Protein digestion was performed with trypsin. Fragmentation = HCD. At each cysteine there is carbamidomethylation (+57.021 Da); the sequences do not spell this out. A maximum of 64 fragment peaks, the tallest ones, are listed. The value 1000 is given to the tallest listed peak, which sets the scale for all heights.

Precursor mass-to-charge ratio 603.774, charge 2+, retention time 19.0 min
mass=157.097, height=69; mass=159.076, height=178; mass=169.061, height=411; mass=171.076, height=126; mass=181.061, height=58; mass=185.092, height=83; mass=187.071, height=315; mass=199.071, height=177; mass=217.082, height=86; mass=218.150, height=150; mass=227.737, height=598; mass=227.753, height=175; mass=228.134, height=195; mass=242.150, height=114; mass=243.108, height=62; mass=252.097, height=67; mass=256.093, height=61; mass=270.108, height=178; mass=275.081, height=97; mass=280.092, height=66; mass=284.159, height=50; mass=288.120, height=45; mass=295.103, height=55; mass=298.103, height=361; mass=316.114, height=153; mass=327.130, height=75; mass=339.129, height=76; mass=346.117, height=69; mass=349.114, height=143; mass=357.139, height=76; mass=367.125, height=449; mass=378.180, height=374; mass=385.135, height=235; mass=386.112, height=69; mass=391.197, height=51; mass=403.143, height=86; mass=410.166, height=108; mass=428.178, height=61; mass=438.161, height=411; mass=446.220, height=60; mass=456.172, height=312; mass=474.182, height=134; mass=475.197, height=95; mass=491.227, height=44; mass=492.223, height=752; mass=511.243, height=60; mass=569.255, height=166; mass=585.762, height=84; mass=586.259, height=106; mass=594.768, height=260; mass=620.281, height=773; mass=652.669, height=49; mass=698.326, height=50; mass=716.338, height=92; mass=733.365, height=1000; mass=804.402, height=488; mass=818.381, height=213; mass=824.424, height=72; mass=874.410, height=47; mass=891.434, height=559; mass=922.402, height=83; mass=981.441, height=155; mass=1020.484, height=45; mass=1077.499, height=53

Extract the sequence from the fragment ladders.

With a charge of 2+, the precursor at m/z 603.774 amounts to 1205.533 Da as a neutral molecule.

y-ion series, C-terminus onward, starting at 19.018 (water plus a proton):
y2 218.150: +199.132 = a mass that would fit A + K
y3 378.180: +160.030 = C(+57.02)
y4 492.223: +114.043 = N
y5 620.281: +128.058 = Q
y6 733.365: +113.084 = L/I
y7 804.402: +71.037 = A
y8 891.434: +87.032 = S
y9 1020.484: +129.050 = E
y10 1077.499: +57.015 = G
Mass difference, last y ion to MH+: 129.04 = E

b ions read from the N-terminal end; the starting point is a proton (1.007):
b? 187.071: +186.064 = a mass that would fit W, or A + D, or E + G
b? 316.114: +129.043 = E
b? 403.143: +87.029 = S
b? 474.182: +71.039 = A

Partial sequence: EGESALQNC<gap 199.132>. Read L as L or I.

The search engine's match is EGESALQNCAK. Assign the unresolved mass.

Gap 199.132 -> AK (199.132)
The peptide's calculated mass is 1205.535 Da.

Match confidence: 0.99
Interpreted peaks: 159.076 [a2], 169.061 [b2-H2O], 187.071 [b2], 199.071 [internal-ES-H2O], 217.082 [internal-ES], 218.150 [y2], 242.150 [internal-LQ], 243.108 [internal-QN], 275.081 [internal-NC], 288.120 [a3], 298.103 [b3-H2O], 316.114 [b3], 346.117 [internal-NCA], 378.180 [y3], 385.135 [b4-H2O], 403.143 [b4], 446.220 [y8++], 456.172 [b5-H2O], 474.182 [b5], 475.197 [y4-NH3], 492.223 [y4], 569.255 [b6-H2O], 594.768 [parent-H2O++], 620.281 [y5], 716.338 [y6-NH3], 733.365 [y6], 804.402 [y7], 874.410 [y8-NH3], 891.434 [y8], 1020.484 [y9], 1077.499 [y10]